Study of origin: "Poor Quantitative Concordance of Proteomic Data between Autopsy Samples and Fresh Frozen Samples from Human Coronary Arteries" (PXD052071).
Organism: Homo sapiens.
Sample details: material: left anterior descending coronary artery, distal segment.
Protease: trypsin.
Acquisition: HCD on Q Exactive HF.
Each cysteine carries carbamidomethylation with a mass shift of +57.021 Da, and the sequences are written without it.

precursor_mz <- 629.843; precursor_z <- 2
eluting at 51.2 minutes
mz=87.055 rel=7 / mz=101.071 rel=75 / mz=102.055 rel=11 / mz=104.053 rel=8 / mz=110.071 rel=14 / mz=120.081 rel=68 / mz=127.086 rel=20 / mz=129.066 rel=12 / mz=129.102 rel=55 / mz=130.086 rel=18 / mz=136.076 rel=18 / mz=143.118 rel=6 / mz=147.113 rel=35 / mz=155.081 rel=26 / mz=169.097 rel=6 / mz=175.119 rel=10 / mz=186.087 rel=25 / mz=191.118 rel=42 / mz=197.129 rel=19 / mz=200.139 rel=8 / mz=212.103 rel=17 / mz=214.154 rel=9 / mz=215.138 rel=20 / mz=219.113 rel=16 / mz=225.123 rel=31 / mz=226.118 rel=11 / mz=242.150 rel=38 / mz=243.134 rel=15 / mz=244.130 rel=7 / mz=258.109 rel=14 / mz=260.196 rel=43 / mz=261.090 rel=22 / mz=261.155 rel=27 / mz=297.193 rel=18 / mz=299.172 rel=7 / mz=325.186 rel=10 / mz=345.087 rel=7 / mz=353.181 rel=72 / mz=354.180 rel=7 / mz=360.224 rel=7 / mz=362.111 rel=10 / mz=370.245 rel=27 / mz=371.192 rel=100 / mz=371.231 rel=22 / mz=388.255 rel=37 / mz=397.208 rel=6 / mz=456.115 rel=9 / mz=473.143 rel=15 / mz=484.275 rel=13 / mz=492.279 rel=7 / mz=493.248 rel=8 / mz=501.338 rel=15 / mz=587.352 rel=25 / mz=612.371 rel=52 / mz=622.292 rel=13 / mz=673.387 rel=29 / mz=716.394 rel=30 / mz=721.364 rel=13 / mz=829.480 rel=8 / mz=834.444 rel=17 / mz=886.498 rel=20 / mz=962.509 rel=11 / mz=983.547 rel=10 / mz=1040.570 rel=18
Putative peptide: AFGPGLEGGLVNK
Match probability: 99%
Lower-ranked matches: none
Modifications: none | Formula: C57H91N15O17 | Theoretical neutral mass: 1257.6717 Da | Share of listed intensity explained: 32% | Backbone bonds with an ion: 9 of 12 | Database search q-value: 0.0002 | From protein: Filamin-C (FLNC, Q14315) | Protein positions: 1355-1367 | Stretches of unproven order: A1-F2, G8-L10
Assigned peaks:
87.055 immonium N
102.055 immonium E
120.081 immonium F
129.102 y1-H2O
130.086 y1-NH3
147.113 y1
191.118 a2
212.103 internal GPG
219.113 b2
244.130 y2-NH3
261.155 y2
325.186 internal GPGL
360.224 y3
397.208 internal PGLE
492.279 y10^2
587.352 y6
716.394 y7
829.480 y8
886.498 y9
983.547 y10
1040.570 y11